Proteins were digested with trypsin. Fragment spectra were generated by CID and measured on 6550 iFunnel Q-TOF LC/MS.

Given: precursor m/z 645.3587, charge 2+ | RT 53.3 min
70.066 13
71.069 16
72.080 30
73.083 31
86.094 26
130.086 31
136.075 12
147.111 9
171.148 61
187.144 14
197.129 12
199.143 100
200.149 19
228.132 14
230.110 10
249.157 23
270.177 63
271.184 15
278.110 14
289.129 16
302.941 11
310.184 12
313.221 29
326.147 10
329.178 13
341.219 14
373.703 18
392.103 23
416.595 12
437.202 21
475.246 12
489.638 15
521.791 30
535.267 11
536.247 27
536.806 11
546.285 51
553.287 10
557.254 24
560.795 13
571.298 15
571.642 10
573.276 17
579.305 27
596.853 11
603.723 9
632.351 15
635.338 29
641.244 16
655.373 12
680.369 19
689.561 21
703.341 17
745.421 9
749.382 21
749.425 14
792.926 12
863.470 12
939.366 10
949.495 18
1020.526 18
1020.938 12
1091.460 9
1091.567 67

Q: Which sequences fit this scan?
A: VVAASLNPIDYK - 99%

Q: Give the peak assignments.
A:
70.066 Imm-P
72.080 Imm-V
86.094 Imm-L/I
130.086 y1-NH3
136.075 Imm-Y
147.111 y1
171.148 a2
199.143 b2
228.132 internal LN
230.110 internal AAS
270.177 b3
313.221 a4
329.178 internal VAAS
341.219 b4
475.246 y8^2
546.285 y10^2
635.338 y5
655.373 b7
749.382 y6
949.495 y8
1020.526 y9
1091.567 y10

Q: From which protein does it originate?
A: Quinone oxidoreductase-like protein (L484_020497, W9S0M4, Morus notabilis), residues 51 to 62.

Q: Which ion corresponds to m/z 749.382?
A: That peak, m/z 749.382, is y6: the last 6 residues (NPIDYK), charge 1+.

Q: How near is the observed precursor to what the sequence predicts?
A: A theoretical m/z of 645.3586 puts the error at +0.1 ppm.